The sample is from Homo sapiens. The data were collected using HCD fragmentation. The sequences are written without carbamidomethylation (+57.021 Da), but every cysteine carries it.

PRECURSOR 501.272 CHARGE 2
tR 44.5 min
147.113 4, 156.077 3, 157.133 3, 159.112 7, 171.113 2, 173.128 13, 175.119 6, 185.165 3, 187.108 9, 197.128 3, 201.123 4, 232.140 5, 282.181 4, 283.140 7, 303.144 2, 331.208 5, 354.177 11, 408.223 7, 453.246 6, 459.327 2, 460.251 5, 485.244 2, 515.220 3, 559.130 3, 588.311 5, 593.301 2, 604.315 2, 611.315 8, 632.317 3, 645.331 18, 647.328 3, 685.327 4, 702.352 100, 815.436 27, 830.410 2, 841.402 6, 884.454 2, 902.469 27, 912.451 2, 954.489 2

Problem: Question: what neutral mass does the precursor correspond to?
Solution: 1000.529 Da [(m/z − 1.00728) × 2].

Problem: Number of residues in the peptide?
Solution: A total of 10 residues.

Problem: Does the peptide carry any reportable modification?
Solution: Nope.

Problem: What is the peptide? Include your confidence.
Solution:
  VSIGGQEVGR (99%)

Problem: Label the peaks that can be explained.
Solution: 175.12 [y1 +R] | 232.14 [y2 +G] | 331.21 [y3 +V] | 460.25 [y4 +E] | 588.31 [y5 +Q] | 645.33 [y6 +G] | 702.35 [y7 +G] | 815.44 [y8 +I] | 408.22 [y8^2] | 902.47 [y9 +S] | 187.11 [b2 +VS] | 685.33 [y7-17] | 884.45 [y9-18] | 282.18 [b3-18] | 159.11 [a2] | 171.11 [internal IG] | 173.13 [internal SI-28] | 201.12 [internal SI]

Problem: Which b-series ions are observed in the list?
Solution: b2.

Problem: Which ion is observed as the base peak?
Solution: The peak at m/z 702.352 is the ion y7, which here means the last 7 residues (GGQEVGR), charge 1+.

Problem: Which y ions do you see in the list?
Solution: y1, y2, y3, y4, y5, y6, y7, y8 and y9.

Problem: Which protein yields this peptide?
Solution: Peptidyl-prolyl cis-trans isomerase H (PPIH, O43447), residues 17 to 26.